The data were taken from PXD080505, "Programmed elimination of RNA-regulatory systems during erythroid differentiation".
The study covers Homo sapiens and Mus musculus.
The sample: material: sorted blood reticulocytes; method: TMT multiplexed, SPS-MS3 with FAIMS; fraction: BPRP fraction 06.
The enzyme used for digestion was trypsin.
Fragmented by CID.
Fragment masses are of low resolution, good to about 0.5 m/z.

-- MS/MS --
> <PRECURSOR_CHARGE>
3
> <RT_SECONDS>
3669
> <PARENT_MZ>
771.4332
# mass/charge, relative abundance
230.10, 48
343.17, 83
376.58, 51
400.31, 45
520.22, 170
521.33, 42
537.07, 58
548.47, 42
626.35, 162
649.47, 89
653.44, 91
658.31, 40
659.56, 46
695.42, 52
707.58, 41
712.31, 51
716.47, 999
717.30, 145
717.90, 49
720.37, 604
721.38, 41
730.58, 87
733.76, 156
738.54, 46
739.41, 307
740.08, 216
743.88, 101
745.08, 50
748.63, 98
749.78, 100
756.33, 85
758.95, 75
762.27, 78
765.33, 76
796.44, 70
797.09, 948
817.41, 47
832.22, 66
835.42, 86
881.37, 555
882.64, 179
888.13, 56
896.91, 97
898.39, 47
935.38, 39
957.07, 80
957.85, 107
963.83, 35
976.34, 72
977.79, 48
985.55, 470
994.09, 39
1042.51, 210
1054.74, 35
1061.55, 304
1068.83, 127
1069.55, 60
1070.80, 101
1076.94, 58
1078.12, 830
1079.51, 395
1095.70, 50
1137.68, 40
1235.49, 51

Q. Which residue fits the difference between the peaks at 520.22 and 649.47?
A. A residue mass of 129.04, that of glutamate (E), matches the observed gap of 129.25.

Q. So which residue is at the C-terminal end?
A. Lysine, written K.

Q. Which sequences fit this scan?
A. [TMT6plex]-LGPGVIDLTRPEDAEGSK[TMT6plex]
Confidence: confident, 99%
Competing matches: none

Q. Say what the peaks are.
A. y3+ at 520.22; y4+ at 649.47; y5+ at 720.37; y6+ at 835.42; y8+ at 1061.55; y11++ at 716.47; y16++ at 957.07; y17++ at 985.55; b1+ at 343.17; b2+ at 400.31; b5+ at 653.44; b7+ at 881.37; b9+ at 1095.70; b10++ at 626.35; b12++ at 739.41; b13++ at 797.09; b15++ at 896.91; y6-H2O+ at 817.41; b6-H2O+ at 748.63; b12-H2O++ at 730.58; a6+ at 738.54; y3+ isotope at 521.33; y5+ isotope at 721.38

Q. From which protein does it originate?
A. Transcription factor SOX-6 (SOX6, P35712, Homo sapiens), residues 563 to 580 (shared; other genes: 1).